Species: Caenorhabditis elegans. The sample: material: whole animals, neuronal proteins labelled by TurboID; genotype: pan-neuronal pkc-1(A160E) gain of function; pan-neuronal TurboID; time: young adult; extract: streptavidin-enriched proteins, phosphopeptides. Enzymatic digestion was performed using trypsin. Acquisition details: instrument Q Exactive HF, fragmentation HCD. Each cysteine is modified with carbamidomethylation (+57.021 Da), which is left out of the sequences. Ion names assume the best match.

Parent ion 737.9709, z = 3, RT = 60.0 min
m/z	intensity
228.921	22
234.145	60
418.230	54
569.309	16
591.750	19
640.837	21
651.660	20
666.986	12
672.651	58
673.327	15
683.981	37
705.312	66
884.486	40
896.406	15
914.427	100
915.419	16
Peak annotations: 569.309 b5, 914.427 b8 +TED, 896.406 b8-H2O, 705.312 parent-H3PO4 3+
Match: RPTVDTEDQRSEVS[Phospho]AM[Oxidation]S[Phospho]K [very weak] or RPTVDTEDQRS[Phospho]EVS[Phospho]AM[Oxidation]SK [very weak] or RPTVDTEDQRS[Phospho]EVSAM[Oxidation]S[Phospho]K [very weak] or RPTVDT[Phospho]EDQRS[Phospho]EVSAM[Oxidation]SK [very weak]